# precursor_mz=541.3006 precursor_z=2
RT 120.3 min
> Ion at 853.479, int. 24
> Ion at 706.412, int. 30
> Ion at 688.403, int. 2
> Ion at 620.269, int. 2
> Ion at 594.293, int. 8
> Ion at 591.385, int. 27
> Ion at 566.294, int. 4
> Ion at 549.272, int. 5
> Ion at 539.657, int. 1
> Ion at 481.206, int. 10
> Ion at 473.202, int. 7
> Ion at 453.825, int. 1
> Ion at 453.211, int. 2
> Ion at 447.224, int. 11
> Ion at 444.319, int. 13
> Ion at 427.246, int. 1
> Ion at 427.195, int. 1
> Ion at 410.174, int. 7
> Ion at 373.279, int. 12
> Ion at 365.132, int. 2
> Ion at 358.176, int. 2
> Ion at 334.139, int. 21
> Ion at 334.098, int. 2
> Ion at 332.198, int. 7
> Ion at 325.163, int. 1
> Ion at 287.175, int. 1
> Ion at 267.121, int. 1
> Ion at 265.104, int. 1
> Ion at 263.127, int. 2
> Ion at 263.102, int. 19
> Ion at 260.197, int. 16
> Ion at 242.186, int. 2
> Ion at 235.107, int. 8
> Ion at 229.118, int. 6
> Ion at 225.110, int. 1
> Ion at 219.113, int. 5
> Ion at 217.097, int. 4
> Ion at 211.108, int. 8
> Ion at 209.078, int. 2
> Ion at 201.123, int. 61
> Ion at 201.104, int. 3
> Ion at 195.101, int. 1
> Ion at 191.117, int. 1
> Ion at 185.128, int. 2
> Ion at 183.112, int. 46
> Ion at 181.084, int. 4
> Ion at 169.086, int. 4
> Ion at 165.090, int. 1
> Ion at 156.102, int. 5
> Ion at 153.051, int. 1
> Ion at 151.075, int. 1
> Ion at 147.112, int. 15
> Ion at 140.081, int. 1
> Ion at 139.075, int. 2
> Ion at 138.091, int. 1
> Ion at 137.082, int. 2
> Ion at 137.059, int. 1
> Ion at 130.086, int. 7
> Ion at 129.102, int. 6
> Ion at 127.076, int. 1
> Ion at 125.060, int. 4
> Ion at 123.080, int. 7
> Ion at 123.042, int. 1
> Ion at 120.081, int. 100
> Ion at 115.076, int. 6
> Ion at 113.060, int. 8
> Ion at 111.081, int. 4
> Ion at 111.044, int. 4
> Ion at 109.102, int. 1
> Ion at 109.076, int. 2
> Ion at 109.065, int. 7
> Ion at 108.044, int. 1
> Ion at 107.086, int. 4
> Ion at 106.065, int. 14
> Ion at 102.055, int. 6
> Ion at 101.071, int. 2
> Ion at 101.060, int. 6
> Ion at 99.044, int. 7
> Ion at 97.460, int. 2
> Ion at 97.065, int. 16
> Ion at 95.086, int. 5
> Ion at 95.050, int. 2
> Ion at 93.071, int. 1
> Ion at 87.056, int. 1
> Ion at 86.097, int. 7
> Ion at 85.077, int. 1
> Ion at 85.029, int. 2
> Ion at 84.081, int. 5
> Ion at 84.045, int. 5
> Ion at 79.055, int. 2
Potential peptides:
#1 EVFDFALLK - secure, 99%
Modified residues: none
Theoretical neutral mass: 1080.5855 Da
Share of listed intensity explained: 65%
Cleavages seen: 7 of 8
Organism: Chlamydomonas reinhardtii
Neutral mass: 1080.587 Da
Order taken from the database: E1-V2
Ions assigned:
  147.112 y1
  260.197 y2
  373.279 y3
  444.319 y4
  591.385 y5
  706.412 y6
  853.479 y7
  427.246 y7²⁺
  229.118 b2
  129.102 y1-H2O
  130.086 y1-NH3
  242.186 y2-H2O
  688.403 y6-H2O
  211.108 b2-H2O
  358.176 b3-H2O
  473.202 b4-H2O
  620.269 b5-H2O
  102.055 a1
  201.123 a2
  185.128 int AL
  191.117 int FA-CO
  219.113 int FA
  235.107 int FD-CO
  263.102 int FD
  332.198 int FAL
  334.139 int DFA
  447.224 int DFAL
  481.206 int FDFA
  84.045 imm E-H2O
  84.081 imm K-NH3
  86.097 imm L/I
  120.081 imm F

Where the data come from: The sample derives from Chlamydomonas reinhardtii. Sample conditions: material: soluble secretome of mating gametes; extract: SDS-PAGE gel slice, tryptic digest. Digestion protease: trypsin. Measured on Orbitrap Fusion.